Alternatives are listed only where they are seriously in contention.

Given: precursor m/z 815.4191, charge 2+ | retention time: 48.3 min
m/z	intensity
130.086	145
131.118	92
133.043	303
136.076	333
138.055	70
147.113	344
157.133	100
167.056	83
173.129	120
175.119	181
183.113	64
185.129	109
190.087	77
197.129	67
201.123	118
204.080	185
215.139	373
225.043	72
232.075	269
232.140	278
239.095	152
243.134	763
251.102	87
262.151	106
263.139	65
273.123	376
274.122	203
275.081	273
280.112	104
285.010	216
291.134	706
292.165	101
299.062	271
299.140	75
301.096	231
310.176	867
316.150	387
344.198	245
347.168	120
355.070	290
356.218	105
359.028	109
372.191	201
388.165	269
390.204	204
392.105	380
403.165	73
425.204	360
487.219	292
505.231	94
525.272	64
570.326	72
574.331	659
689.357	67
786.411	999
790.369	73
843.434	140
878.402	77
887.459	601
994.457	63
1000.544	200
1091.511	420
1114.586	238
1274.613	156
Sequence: LEIC[Carbamidomethyl]NLTPDALQSR
Probability: 99%
Alternatives: -
Modifications: carbamidomethylation on C4
Calculated mass: 1628.8192 Da
Precursor error: +2.7 ppm
Explained intensity: 34%
Backbone bonds with an ion: 10 of 13
Taxon: Equus caballus
Peak annotations: 786.41 is y7; 243.13 is b2; 574.33 is y5; 887.46 is y8; 215.14 is a2; 133.04 is C(cam) immonium; 388.17 is internal IC[Carbamidomethyl]N; 1114.59 is y10; 1000.54 is y9; 175.12 is y1; 1274.61 is y11; 262.15 is y2; 356.22 is b3; 403.17 is internal EIC[Carbamidomethyl]; 689.36 is y6

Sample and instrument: The specimen is from Equus caballus. Synovial fluid treated with hyaluronidase, low-abundance proteins enriched with ProteoMiner beads, on-bead trypsin digestion with RapiGest; nano-LC C18 2 h gradient, Q Exactive HF positive DDA top12 HCD; Progenesis QI label-free quantification. Conditions of this sample: material: synovial fluid; health: osteoarthritis; extract: ProteoMiner low-abundance protein enrichment, on-bead tryptic digest. Enzymatic digestion was performed using trypsin.